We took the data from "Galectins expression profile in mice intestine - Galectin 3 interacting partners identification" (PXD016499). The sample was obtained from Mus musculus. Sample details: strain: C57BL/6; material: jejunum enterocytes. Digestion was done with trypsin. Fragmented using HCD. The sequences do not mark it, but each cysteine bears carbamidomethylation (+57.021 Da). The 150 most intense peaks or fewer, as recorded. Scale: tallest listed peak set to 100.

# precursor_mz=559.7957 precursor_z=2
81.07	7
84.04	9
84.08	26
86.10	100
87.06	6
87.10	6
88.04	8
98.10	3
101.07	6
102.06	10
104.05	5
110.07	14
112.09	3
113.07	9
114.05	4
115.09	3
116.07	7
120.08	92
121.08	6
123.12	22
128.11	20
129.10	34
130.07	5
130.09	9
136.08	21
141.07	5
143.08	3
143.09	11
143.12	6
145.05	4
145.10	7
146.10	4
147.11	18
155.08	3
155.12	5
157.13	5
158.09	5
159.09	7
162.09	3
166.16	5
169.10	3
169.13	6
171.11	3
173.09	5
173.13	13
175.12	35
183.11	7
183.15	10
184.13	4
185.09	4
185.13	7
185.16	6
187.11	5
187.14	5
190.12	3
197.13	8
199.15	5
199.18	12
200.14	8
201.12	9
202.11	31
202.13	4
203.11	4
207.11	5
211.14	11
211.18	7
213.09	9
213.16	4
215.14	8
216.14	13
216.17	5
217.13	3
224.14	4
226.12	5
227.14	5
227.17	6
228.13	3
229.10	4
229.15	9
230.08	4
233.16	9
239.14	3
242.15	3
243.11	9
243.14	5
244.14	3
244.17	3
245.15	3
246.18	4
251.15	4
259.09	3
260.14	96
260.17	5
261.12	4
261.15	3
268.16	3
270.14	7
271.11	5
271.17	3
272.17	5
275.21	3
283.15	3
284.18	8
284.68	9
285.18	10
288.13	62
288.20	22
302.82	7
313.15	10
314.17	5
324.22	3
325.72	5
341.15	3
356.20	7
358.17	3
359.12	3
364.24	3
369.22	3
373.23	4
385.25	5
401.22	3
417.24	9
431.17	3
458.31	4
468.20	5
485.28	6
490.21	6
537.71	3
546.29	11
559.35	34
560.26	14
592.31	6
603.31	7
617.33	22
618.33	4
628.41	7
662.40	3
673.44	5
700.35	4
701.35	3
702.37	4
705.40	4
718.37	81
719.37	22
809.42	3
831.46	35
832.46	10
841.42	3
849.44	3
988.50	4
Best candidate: [+26.0157]-NFITAEELR - fair, 75%
Explained peaks:
ion	m/z
imm(L/I)	86.10
a2	260.14
imm(F)	120.08
y6	718.37
b2	288.13
y1	175.12
y7	831.46
y2	288.20
y5	617.33
y6 isotope	719.37
y4	546.29
imm(E)	102.06
y7 isotope	832.46
imm(E-H2O)	84.04
a1	113.07
y3	417.24
IT-H2O internal	197.13
IT internal	215.14
TA-CO internal	145.10
imm(F) isotope	121.08
imm(N)	87.06
imm(L/I) isotope	87.10
IT-CO internal	187.14
EL internal	243.14
y1-NH3	158.09
b1	141.07
TA internal	173.09
b2-NH3	271.11
y5 isotope	618.33
y2-NH3	271.17
b3	401.22
TA-H2O internal	155.08
TAEE internal	431.17
imm(R-NH3)	112.09
EE internal	259.09